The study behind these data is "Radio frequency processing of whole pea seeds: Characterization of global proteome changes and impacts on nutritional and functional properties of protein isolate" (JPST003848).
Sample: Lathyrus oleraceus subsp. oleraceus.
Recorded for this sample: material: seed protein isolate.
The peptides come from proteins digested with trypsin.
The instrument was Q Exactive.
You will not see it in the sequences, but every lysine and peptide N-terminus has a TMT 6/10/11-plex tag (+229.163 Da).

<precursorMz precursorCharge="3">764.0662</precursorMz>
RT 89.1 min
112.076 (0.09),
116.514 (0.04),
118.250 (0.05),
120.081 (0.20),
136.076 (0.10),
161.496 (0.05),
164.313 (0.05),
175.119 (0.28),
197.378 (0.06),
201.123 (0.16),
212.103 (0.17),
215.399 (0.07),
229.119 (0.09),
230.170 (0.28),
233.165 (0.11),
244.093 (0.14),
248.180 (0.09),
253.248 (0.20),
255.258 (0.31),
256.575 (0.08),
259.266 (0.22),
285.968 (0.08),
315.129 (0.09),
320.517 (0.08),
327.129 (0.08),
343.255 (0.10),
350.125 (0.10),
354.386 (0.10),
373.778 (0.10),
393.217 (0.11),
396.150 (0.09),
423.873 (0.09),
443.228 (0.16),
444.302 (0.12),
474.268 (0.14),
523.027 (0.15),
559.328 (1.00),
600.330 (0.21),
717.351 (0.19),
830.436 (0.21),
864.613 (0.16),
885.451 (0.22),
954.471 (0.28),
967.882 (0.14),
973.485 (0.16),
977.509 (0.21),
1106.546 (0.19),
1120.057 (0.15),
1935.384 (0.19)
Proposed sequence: ITDPNDSLVEFINEAVER, probability 99%
PTMs: only the fixed ones
Formula: C97[13C]4H161N24[15N]O35
Error: +3.3 ppm
Species: Pisum sativum
Residues whose order the peaks leave open: P4-D6, S7-V9, N13-E14, A15-E17
Interpreted peaks: 120.081: Imm-F, 175.119: y1, 201.123: internal-SL, 212.103: internal-PN, 229.119: internal-VE, 230.170: intact tag, 244.093: internal-NE, 315.129: internal-NEA, 327.129: internal-DPN, 343.255: b1, 444.302: b2, 474.268: y4, 559.328: b3, 717.351: y6, 830.436: y7, 885.451: b6, 954.471: b7-H2O, 977.509: y8, 1106.546: y9